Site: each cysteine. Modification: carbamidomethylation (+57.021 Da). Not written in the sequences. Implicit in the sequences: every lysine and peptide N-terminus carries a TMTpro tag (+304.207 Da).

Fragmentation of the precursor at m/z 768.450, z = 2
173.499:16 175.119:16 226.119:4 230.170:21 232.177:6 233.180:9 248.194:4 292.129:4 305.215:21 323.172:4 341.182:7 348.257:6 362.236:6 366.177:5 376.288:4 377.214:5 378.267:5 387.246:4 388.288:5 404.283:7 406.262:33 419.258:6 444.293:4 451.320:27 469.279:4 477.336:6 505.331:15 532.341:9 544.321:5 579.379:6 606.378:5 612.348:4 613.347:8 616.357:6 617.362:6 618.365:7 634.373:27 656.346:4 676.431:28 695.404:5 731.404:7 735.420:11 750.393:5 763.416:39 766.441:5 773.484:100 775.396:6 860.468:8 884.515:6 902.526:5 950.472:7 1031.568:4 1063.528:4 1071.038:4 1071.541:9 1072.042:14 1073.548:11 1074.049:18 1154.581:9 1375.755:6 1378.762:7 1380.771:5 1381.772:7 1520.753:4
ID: TVEEPPQK [firm, 99%]
Modified residues: only the fixed ones
Monoisotopic mass: 1534.8852 Da
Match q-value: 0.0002
Protein match: 17S U2 SnRNP complex component HTATSF1 (Htatsf1, A6KSQ2)
Location: 96-103
Measured neutral mass: 1534.885 Da
Marked peaks: y4+ at 773.484, b4+ at 763.416, b1+ at 406.262, y3+ at 676.431, y1+ at 451.320, b3+ at 634.373, intact tag at 305.215, b2+ at 505.331, a4+ at 735.420, b5+ at 860.468, y5-H2O+ at 884.515, y2+ at 579.379, b3-H2O+ at 616.357, a2+ at 477.336, a3+ at 606.378, a1+ at 378.267, y5+ at 902.526, y4++ at 387.246, internal-PPQ at 323.172, internal-PQ at 226.119, y6+ at 1031.568

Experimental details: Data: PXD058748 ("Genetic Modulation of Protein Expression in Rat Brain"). This sample is of Rattus norvegicus origin. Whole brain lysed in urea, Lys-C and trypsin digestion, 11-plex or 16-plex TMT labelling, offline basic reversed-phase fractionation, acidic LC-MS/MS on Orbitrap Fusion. The sample: material: whole brain. Digestion: trypsin. MS2 spectra: HCD, acquired on Orbitrap Fusion.